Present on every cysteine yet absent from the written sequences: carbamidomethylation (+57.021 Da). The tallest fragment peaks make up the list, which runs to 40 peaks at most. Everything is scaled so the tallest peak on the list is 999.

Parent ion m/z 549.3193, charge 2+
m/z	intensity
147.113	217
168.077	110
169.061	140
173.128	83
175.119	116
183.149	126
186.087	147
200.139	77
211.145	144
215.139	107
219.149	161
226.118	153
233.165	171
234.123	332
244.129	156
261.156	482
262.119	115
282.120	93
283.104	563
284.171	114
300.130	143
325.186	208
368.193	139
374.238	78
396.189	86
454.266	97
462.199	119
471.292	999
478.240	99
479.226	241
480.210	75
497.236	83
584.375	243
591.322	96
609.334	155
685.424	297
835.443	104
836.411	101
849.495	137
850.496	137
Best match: QGNLTLPLNK
Confidence: 0.99
Not ruled out: none
Modified residues: none | Molecular formula: C48H84N14O15 | Monoisotopic mass: 1096.6241 Da | Mass error: -0.0 ppm | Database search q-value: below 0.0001 | Source protein: NAD kinase 2, mitochondrial (Nadk2, Q1HCL7) | Observed mass: 1096.624 Da | Order not fixed by the main ion series: Q1-G2
Marked peaks:
m/z 147.113: y1
m/z 261.156: y2
m/z 374.238: y3
m/z 471.292: y4
m/z 584.375: y5
m/z 685.424: y6
m/z 186.087: b2
m/z 300.130: b3
m/z 244.129: y2-NH3
m/z 454.266: y4-NH3
m/z 168.077: b2-H2O
m/z 169.061: b2-NH3
m/z 282.120: b3-H2O
m/z 283.104: b3-NH3
m/z 396.189: b4-NH3
m/z 497.236: b5-NH3
m/z 609.334: b6-H2O
m/z 183.149: int(LP-CO)
m/z 211.145: int(LP)
m/z 215.139: int(LT)
m/z 325.186: int(PLN)

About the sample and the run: Sample origin: Rattus norvegicus. Conditions of this sample: strain: Sprague-Dawley; material: liver; treatment: disulfiram; dose: 100 mg/kg body weight; medium: standard diet; time: 12 weeks. Digest: trypsin. Tandem mass spectra were obtained on Q Exactive by means of HCD fragmentation.